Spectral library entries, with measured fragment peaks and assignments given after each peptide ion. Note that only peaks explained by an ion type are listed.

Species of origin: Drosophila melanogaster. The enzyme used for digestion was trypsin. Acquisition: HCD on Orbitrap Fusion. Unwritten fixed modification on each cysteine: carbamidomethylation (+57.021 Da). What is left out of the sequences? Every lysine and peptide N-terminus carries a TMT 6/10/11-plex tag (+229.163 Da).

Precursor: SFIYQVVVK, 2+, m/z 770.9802
120.081 49 imm. F
136.076 32 imm. Y
230.170 100 cleaved tag
317.202 29 b_1
376.276 75 y_1
436.276 12 a_2
464.270 56 b_2
475.344 35 y_2
549.359 15 a_3
574.413 31 y_3
577.354 43 b_3
673.481 26 y_4
740.416 31 b_4
801.544 12 y_5
868.477 47 b_5
949.540 16 b_6-H2O
964.602 28 y_6
967.544 38 b_6
1066.610 19 b_7
Probability correct: 99%

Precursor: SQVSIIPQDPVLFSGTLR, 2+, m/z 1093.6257
120.081 3 imm. F
169.133 4 int PV-CO
175.119 18 y_1
197.128 4 int PV
230.170 34 cleaved tag
289.207 4 a_1
310.212 5 int PVL
317.202 12 b_1
341.145 8 int PQD
417.265 7 a_2
445.260 32 b_2
516.334 15 a_3
533.305 5 y_5
537.266 4 int PQDPV
544.329 20 b_3
603.367 4 a_4
613.350 8 b_4-H2O
631.361 53 b_4
716.450 12 a_5
726.433 12 b_5-H2O
744.445 45 b_5
829.536 5 a_6
857.528 34 b_6
971.565 7 y_9-H2O
989.577 100 y_9
1197.664 6 b_9
1198.671 7 b_9 isotope
1312.693 5 y_12-NH3
1329.715 20 y_12
1442.805 6 y_13
1443.806 10 y_13 isotope
Probability correct: 99%